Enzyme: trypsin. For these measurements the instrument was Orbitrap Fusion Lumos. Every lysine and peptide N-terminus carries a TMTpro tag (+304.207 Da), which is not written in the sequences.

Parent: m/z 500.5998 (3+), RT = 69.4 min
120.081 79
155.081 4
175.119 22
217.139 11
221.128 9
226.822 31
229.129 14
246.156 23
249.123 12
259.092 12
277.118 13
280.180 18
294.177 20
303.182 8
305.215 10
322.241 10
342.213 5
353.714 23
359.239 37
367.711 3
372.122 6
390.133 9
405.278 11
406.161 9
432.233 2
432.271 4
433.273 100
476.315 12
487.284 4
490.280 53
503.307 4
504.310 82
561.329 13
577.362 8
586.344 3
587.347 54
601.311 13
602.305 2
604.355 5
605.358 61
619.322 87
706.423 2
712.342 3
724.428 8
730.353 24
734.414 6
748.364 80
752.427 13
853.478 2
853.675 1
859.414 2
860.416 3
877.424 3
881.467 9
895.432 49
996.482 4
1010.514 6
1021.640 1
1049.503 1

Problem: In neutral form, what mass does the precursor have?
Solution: 1498.778 Da, the result of (m/z minus 1.00728) times 3.

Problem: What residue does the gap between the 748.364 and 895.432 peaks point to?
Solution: Between the peaks lies a gap of 147.068, matching phenylalanine (F), for which the residue mass is 147.068.

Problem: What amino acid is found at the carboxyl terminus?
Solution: R, that is, arginine.

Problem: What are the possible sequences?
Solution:
#1 QATFEEMIAR, 99%

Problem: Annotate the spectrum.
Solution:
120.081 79 imm(F)
155.081 4 n/a
175.119 22 y1+
217.139 11 n/a
221.128 9 int(TF-CO)
226.822 31 n/a
229.129 14 y2-NH3+
246.156 23 y2+
249.123 12 int(TF)
259.092 12 int(EE)
277.118 13 int(FE)
280.180 18 n/a
294.177 20 n/a
303.182 8 n/a
305.215 10 intact tag
322.241 10 n/a
342.213 5 y3-NH3+
353.714 23 n/a
359.239 37 y3+
367.711 3 n/a
372.122 6 int(EEM-H2O)
390.133 9 int(EEM)
405.278 11 a1+
406.161 9 int(FEE)
432.233 2 n/a
432.271 4 n/a
433.273 100 b1+
476.315 12 a2+
487.284 4 b2-NH3+
490.280 53 y4+
503.307 4 n/a
504.310 82 b2+
561.329 13 n/a
577.362 8 a3+
586.344 3 n/a
587.347 54 b3-H2O+
601.311 13 y5-H2O+
602.305 2 n/a
604.355 5 n/a
605.358 61 b3+
619.322 87 y5+
706.423 2 n/a
712.342 3 n/a
724.428 8 a4+
730.353 24 y6-H2O+
734.414 6 b4-H2O+
748.364 80 y6+
752.427 13 b4+
853.478 2 a5+
853.675 1 n/a
859.414 2 n/a
860.416 3 n/a
877.424 3 y7-H2O+
881.467 9 b5+
895.432 49 y7+
996.482 4 y8+
1010.514 6 b6+
1021.640 1 n/a
1049.503 1 y9-H2O+

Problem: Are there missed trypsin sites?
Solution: Zero.

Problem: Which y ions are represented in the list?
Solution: y1, y2, y3, y4, y5, y6, y7 and y8.

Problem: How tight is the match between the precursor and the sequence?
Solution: m/z calculated: 500.5998. Resulting error: +0.1 ppm.

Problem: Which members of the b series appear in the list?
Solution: b1, b2, b3, b4, b5 and b6.